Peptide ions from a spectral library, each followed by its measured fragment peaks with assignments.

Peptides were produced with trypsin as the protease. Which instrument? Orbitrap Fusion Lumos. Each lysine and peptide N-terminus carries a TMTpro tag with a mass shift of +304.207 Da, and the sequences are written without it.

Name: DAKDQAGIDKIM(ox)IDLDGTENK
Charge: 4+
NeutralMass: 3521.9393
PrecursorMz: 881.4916
peak_list:
- [226.811, 8]
- [226.827, 27]
- [232.177, 11]
- [305.214, 11, "whole tag"]
- [388.289, 10]
- [420.240, 16, "b1"]
- [451.319, 19, "y1"]
- [519.806, 37, "b4++"]
- [565.363, 19, "y2"]
- [583.836, 10, "b5++"]
- [619.354, 11, "b6++"]
- [647.865, 10, "b7++"]
- [652.382, 11, "b10+++"]
- [680.744, 7]
- [690.079, 14, "b11+++"]
- [694.405, 12, "y3"]
- [704.410, 11, "b8++"]
- [718.089, 8]
- [739.088, 16, "b12+++"]
- [761.921, 18, "b9++"]
- [776.782, 9, "b13+++"]
- [793.792, 15]
- [815.125, 23, "b14+++"]
- [852.473, 44, "y5"]
- [865.494, 53, "precursor-CH4SO++++"]
- [865.742, 100, "precursor-CH4SO++++ isotope"]
- [865.991, 64, "precursor-CH4SO++++ 2nd isotope"]
- [877.487, 27]
- [954.545, 8]
- [967.499, 18, "y6"]
- [1038.606, 9, "b4"]
- [1080.585, 22, "y7"]
- [1099.955, 12]
- [1100.276, 47]
- [1115.938, 16]
- [1121.610, 42]
- [1224.672, 12]
- [1391.729, 7, "y10-CH4SO"]
- [1569.835, 9]
- [1601.839, 10]
Probability correct: 0.99

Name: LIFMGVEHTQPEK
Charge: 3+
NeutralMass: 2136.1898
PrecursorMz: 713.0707
peak_list:
- [110.071, 32, "immonium H"]
- [221.103, 5, "int. HT-H2O"]
- [226.817, 24]
- [226.833, 5]
- [232.177, 5]
- [233.180, 5]
- [239.114, 7, "int. HT"]
- [267.109, 5, "int. EH"]
- [305.215, 9, "whole tag"]
- [339.211, 6, "y3++"]
- [390.304, 6, "a1"]
- [418.298, 20, "b1"]
- [433.761, 8]
- [451.320, 28, "y1"]
- [513.291, 5, "y6-H2O++"]
- [522.293, 5, "y6++"]
- [531.382, 20, "b2"]
- [580.363, 8, "y2"]
- [616.344, 20, "b8++"]
- [657.863, 17, "b9-H2O++"]
- [666.378, 8]
- [666.872, 10, "b9++"]
- [667.372, 15, "b9++ isotope"]
- [677.415, 100, "y3"]
- [679.458, 7]
- [707.400, 10, "precursor-NH3+++"]
- [722.393, 6]
- [730.897, 6, "b10++"]
- [787.463, 8, "y4-H2O"]
- [788.448, 19, "y4-NH3"]
- [805.474, 7, "y4"]
- [809.492, 11, "b4"]
- [866.511, 30, "b5"]
- [906.520, 13, "y5"]
- [965.582, 19, "b6"]
- [980.027, 6]
- [980.523, 8]
- [989.035, 12]
- [1094.622, 41, "b7"]
- [1817.924, 5]
Probability correct: 0.99

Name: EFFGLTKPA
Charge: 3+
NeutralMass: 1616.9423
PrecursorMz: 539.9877
peak_list:
- [120.081, 35, "immonium F"]
- [187.107, 90, "y2"]
- [226.815, 22]
- [226.831, 14]
- [232.177, 5]
- [254.150, 15]
- [301.058, 9]
- [305.214, 81, "whole tag"]
- [388.287, 73]
- [405.315, 6]
- [406.262, 7, "a1"]
- [434.257, 42, "b1"]
- [451.322, 9]
- [461.304, 16]
- [488.351, 5]
- [516.346, 40, "int. TK-H2O"]
- [524.297, 5]
- [534.358, 10, "int. TK"]
- [544.340, 6]
- [553.329, 14, "a2"]
- [563.313, 5, "b2-H2O"]
- [581.324, 88, "b2"]
- [590.382, 8]
- [619.409, 6, "y3"]
- [648.365, 12]
- [661.421, 11]
- [694.415, 7]
- [700.400, 13, "a3"]
- [702.430, 19]
- [716.427, 16, "b7++"]
- [720.459, 6, "y4"]
- [728.392, 39, "b3"]
- [761.450, 8]
- [785.414, 100, "b4"]
- [860.517, 5]
- [870.502, 5, "a5"]
- [898.495, 15, "b5"]
- [981.536, 6, "b6-H2O"]
- [999.545, 6, "b6"]
- [1016.572, 8]
Probability correct: 0.99